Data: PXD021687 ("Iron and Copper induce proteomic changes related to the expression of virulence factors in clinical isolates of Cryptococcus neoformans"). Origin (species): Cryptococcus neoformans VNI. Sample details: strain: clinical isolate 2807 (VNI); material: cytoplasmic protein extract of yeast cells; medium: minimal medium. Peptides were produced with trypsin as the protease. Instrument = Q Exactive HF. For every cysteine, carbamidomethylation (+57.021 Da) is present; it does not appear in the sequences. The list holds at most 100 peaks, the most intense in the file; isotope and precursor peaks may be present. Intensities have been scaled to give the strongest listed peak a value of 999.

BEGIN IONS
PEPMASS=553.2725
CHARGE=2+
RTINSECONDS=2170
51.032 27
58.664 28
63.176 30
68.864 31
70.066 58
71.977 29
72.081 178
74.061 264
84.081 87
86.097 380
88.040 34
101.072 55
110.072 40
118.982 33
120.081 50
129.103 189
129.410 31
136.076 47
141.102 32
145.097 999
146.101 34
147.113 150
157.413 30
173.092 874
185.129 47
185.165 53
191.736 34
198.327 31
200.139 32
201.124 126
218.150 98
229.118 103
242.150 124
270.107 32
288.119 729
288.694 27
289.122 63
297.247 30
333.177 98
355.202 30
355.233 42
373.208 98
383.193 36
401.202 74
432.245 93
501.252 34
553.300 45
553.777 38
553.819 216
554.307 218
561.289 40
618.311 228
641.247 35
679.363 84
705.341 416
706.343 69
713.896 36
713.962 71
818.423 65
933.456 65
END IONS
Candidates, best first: {"TADLSGEVDAK": "99%"}
Modified residues: none
Chemical formula: C45H76N12O20
Mass error: +0.5 ppm
Bonds covered: 9 of 10
Protein: Inositol-1-monophosphatase (CNAG_01823, T2BNH7)
Position in protein: 256-266
Organism: Cryptococcus neoformans
Measured neutral mass: 1104.530 Da
Residues whose order the peaks leave open: T1-A2
Ion assignments: 72.081: imm(V), 74.061: a1, 84.081: imm(K-17), 86.097: imm(L/I), 88.040: imm(D), 129.103: y1-18, 145.097: a2, 146.101: a2 iso1, 147.113: y1, 173.092: b2, 200.139: y2-18, 201.124: y2-17, 218.150: y2, 229.118: internal-DL, 270.107: b3-18, 288.119: b3, 289.122: b3 iso1, 333.177: y3, 373.208: a4, 383.193: b4-18, 401.202: b4, 432.245: y4, 561.289: y5, 618.311: y6, 705.341: y7, 706.343: y7 iso1, 818.423: y8, 933.456: y9